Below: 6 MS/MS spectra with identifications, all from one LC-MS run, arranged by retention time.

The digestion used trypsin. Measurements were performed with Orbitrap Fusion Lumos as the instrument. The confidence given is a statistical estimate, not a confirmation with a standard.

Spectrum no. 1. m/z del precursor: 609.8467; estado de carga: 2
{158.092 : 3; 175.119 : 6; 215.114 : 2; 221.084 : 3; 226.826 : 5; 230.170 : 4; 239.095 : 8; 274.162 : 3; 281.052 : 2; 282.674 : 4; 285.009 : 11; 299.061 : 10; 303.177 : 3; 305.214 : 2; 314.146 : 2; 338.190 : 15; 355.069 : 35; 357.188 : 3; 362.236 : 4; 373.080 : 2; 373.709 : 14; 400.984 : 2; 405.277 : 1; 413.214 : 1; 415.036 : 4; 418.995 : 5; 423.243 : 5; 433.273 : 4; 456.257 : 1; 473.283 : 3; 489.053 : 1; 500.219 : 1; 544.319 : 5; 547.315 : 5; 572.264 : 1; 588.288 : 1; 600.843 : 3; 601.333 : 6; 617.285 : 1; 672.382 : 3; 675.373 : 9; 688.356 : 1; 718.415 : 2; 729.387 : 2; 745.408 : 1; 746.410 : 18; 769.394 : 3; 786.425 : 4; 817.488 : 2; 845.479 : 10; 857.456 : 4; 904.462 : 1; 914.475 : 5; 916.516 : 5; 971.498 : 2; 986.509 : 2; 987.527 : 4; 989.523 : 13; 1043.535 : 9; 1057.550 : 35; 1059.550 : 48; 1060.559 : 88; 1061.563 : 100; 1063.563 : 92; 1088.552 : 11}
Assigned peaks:
- y1, 175.12
- y3, 303.18
- y5, 473.28
- y6, 544.32
- y7, 672.38
- y8, 786.43
- y9, 857.46
- b1, 362.24
- b2, 433.27
- b3, 547.32
- b4, 675.37
- b5, 746.41
- b6, 845.48
- b7, 916.52
- y1-NH3, 158.09
- y2-NH3, 215.11
- y4-NH3, 357.19
- y5-NH3, 456.26
- y8-NH3, 769.39
- b5-NH3, 729.39
- a2, 405.28
- a5, 718.42
- a6, 817.49
- prec-H2O^2, 600.84
- prec-NH3^2, 601.33
- whole tag, 305.21
Call: (tmtpro)-GANQAVAAGR [99%]

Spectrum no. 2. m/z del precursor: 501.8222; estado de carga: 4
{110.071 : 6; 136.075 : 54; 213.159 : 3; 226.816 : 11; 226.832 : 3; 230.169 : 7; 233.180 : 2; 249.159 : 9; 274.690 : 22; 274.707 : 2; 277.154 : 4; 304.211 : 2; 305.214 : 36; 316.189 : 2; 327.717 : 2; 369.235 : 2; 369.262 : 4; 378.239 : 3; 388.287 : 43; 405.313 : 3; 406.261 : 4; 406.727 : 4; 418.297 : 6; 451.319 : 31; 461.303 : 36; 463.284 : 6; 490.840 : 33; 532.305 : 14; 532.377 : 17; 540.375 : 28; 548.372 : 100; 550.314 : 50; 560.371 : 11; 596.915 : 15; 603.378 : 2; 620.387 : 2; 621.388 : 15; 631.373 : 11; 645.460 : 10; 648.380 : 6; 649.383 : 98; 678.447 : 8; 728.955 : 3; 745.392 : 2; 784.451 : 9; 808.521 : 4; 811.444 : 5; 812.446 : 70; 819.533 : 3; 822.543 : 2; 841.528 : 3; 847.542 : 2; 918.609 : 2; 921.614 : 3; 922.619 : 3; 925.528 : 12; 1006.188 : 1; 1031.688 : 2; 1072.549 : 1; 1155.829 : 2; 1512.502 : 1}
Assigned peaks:
- y1, 451.32
- y2, 548.37
- y2^2, 274.69
- y3^2, 490.84
- y4^2, 540.38
- y5^2, 596.92
- y6^2, 678.45
- b1, 406.26
- b2, 463.28
- b3, 550.31
- b4, 649.38
- b5, 812.45
- b6, 925.53
- b8^2, 728.96
- b3-H2O, 532.31
- b4-H2O, 631.37
- a4, 621.39
- a5, 784.45
- internal-IV, 213.16
- internal-YI-CO, 249.16
- internal-YI, 277.15
- internal-VK(tmtpro), 532.38
- internal-IVK(tmtpro), 645.46
- internal-YIVK(tmtpro), 808.52
- Imm-Y, 136.08
- whole tag, 305.21
Call: (tmtpro)-TGSVYIVK(tmtpro)PK(tmtpro) [99%]

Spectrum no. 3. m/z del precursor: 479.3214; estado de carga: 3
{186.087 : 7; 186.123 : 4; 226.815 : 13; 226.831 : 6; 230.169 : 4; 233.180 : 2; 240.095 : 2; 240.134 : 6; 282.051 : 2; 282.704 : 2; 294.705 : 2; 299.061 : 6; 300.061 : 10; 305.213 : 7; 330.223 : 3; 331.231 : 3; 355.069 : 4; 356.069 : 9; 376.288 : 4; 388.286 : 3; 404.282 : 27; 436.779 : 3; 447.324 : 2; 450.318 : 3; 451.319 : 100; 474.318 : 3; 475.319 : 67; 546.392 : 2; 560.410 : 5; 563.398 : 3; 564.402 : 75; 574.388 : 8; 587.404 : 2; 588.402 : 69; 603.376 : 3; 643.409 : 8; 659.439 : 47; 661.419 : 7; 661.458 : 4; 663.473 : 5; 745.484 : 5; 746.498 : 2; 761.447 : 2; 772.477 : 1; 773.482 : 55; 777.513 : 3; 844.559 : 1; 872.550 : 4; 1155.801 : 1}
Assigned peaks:
- y1, 451.32
- y2, 564.40
- y2^2, 282.70
- y3, 663.47
- y4, 777.51
- b1, 404.28
- b2, 475.32
- b3, 588.40
- b4, 659.44
- b5, 773.48
- b6, 872.55
- y2-H2O, 546.39
- a1, 376.29
- a2, 447.32
- a3, 560.41
- a5, 745.48
- a6, 844.56
- internal-AN, 186.09
- whole tag, 305.21
Call: (tmtpro)-VAIANVLK(tmtpro) [99%]

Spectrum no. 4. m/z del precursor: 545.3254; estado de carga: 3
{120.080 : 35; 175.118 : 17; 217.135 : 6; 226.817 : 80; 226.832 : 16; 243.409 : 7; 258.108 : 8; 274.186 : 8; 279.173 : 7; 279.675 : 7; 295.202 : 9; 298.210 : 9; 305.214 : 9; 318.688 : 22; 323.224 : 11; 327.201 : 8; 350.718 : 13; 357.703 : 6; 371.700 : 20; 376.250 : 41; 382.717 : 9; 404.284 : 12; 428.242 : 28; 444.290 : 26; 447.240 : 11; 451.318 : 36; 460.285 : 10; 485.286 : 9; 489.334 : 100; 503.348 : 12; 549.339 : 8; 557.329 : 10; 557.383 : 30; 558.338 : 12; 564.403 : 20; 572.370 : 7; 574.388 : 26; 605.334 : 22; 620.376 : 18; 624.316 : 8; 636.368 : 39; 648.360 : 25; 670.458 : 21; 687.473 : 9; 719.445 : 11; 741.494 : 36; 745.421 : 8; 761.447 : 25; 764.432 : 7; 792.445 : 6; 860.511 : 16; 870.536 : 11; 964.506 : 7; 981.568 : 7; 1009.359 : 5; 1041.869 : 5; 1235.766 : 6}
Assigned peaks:
- y1, 175.12
- y2, 274.19
- y4, 444.29
- y6, 670.46
- y7, 741.49
- y8, 870.54
- b1, 376.25
- b2, 489.33
- b3, 636.37
- b4, 764.43
- b6, 964.51
- y9-NH3, 981.57
- b3-CH4SO, 572.37
- internal-ALL, 298.21
- whole tag, 305.21
Call: (tmtpro)-ALM(ox)QEALLAVVR [99%]

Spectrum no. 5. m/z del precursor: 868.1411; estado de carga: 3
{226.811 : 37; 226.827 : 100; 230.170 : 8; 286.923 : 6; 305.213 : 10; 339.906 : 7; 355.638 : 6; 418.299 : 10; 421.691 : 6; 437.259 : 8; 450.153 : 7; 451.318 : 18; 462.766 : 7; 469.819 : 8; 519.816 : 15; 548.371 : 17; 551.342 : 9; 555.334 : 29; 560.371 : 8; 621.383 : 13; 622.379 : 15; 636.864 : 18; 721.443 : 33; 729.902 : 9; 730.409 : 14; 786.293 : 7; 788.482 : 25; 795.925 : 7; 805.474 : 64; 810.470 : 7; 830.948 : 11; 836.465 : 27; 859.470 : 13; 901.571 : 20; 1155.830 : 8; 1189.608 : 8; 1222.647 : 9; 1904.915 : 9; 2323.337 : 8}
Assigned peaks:
- y1, 451.32
- y4, 805.47
- b1, 418.30
- b3, 560.37
- b5, 788.48
- b6, 901.57
- b7^2, 519.82
- b8^2, 555.33
- b9^2, 636.86
- b10^2, 729.90
- b12^2, 830.95
- y5-H2O^2, 462.77
- whole tag, 305.21
- b10^2+i, 730.41
Call: (tmtpro)-LAALDLHAYWMAHPQEK(tmtpro) [99%]

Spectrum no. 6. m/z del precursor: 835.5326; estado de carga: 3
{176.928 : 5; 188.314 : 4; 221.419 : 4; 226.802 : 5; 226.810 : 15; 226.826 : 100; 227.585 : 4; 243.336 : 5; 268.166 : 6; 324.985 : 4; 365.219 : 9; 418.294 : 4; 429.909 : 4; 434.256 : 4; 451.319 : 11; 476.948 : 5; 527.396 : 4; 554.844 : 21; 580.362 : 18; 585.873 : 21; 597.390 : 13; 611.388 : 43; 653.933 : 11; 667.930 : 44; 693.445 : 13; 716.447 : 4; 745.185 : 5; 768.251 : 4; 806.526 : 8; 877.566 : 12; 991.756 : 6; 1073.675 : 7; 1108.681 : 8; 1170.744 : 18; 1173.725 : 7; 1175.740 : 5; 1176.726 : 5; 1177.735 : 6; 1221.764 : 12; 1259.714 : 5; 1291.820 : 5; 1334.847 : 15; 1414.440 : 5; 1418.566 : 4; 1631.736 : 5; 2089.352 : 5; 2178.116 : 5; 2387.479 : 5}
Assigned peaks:
- y1, 451.32
- y2, 580.36
- y3, 693.45
- y4, 806.53
- y5, 877.57
- y7, 1073.68
- y8, 1170.74
- y8^2, 585.87
- b1, 434.26
- b4, 1108.68
- b4^2, 554.84
- b5, 1221.76
- b5^2, 611.39
- b6, 1334.85
- b6^2, 667.93
- b7^2, 716.45
- internal-PVA, 268.17
- internal-PPVA, 365.22
Call: (tmtpro)-EIK(tmtpro)ELLPPVALLEK(tmtpro) [99%]